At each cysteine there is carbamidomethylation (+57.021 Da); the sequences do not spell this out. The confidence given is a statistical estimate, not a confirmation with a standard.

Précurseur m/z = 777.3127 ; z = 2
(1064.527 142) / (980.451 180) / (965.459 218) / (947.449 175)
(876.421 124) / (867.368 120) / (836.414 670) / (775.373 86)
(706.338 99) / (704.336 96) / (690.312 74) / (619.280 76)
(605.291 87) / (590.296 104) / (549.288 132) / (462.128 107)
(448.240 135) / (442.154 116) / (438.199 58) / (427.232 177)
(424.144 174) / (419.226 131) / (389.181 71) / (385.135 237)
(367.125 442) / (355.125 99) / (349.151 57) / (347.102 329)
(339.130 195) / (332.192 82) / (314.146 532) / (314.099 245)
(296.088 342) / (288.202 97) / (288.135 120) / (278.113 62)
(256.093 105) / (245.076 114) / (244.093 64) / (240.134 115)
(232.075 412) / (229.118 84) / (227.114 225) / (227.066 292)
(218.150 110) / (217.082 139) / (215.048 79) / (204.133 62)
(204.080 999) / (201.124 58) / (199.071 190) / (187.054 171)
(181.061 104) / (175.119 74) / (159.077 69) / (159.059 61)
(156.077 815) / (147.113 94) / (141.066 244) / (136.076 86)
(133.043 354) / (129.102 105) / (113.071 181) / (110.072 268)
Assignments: y1 (156.077); y2 (227.114); y3 (314.146); y4 (427.232); y5 (590.296); y6 (704.336); y7 (775.373); y8 (876.421); b2 (232.075); b3 (347.102); b4 (462.128); a1 (133.043); a2 (204.080); int. ANY (349.151); imm(H) (110.072); imm(Y) (136.076)
Candidates:
  CADDSETANYISAH - 0.99
Error: +0.5 ppm
Share of listed intensity explained: 40%
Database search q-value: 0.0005
Observed mass: 1552.611 Da
Order not fixed by the main ion series: C1-A2, S5-E6

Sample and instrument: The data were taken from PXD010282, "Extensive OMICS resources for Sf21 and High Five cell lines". The study covers Spodoptera frugiperda and Trichoplusia ni. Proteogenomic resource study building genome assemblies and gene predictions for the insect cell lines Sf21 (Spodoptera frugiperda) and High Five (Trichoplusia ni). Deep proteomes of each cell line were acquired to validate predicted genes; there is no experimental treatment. Digestion of the proteins employed trypsin. Peaks come from MaxQuant's processed lists, in which most multiply charged fragments are given as 1+.